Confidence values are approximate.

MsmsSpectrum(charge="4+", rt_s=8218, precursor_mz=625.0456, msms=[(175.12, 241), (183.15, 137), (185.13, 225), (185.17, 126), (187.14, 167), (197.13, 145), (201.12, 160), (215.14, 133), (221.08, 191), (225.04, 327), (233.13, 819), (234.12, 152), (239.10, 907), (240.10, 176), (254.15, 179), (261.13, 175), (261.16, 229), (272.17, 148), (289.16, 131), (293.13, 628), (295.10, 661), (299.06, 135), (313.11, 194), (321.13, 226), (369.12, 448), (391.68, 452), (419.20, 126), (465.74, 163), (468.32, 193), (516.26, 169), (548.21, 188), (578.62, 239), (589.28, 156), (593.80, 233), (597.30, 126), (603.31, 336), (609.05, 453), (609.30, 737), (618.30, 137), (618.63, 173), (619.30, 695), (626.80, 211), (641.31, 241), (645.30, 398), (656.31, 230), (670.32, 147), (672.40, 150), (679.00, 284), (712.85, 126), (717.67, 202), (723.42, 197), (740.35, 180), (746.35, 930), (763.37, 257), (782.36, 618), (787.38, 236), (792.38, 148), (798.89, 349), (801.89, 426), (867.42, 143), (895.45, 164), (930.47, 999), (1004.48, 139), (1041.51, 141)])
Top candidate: M(ox)LSDLGMHATISDDVLHEIC(nem)R [75%] / MLSDLGM(ox)HATISDDVLHEIC(nem)R [25%]
Source protein: Nedd8-activating enzyme E1 regulatory subunit (APP-BP1, Q9VTE9)
Species: Drosophila melanogaster
Precursor neutral mass: 2496.153 Da
Interpreted peaks for the first candidate: 175.12 is y(1), 516.26 is y(3), 645.30 is y(4), 782.36 is y(5), 391.68 is y(5)^2+, 895.45 is y(6), 656.31 is y(10)^2+, 712.85 is y(11)^2+, 763.37 is y(12)^2+, 798.89 is y(13)^2+, 867.42 is y(14)^2+, 578.62 is y(14)^3+, 641.31 is y(16)^3+, 679.00 is y(17)^3+, 746.35 is y(19)^3+, 261.13 is b(2), 197.13 is b(2)-CH4SO, 233.13 is a(2), 609.05 is p-CH4SO^4+, 609.30 is p-CH4SO^4+ 13C

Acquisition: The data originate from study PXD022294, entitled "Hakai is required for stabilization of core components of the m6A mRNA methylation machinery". The material is from Drosophila melanogaster. Recorded for this sample: strain: S2R+; material: cells; silac mix: Hakai knockdown (heavy) vs lacZ control knockdown (light), forward. Proteins were cut into peptides with trypsin. Recorded with HCD fragmentation (instrument: Q Exactive Plus).